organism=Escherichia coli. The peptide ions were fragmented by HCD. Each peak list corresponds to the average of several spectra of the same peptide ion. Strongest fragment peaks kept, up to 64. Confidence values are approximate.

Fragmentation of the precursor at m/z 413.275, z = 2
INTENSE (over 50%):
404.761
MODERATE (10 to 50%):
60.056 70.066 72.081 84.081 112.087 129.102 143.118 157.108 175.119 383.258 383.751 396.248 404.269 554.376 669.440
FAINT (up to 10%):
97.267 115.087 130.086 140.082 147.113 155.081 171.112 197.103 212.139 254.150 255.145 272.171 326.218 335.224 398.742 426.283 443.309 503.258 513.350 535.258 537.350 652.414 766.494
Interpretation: RGVIKPR
Confidence: very strong
Other contenders: none found
Elemental formula: C36H68N14O8
Intensity explained: 60%
Bonds covered: 5 of 6
Taxon: Escherichia coli
Peaks accounted for: P immonium = 70.066; V immonium = 72.081; K-NH3 immonium = 84.081; R-NH3 immonium = 112.087; y(1)-H2O = 157.108; y(1) = 175.119; b(2)-NH3 = 197.103; y(2)-NH3 = 255.145; y(2) = 272.171; b(6)++ = 326.218; y(6)++ = 335.224; parent-H2O++ = 404.269; parent-NH3++ = 404.761; b(4) = 426.283; y(4) = 513.350; b(5)-NH3 = 537.350; b(5) = 554.376; y(6)-NH3 = 652.414; y(6) = 669.440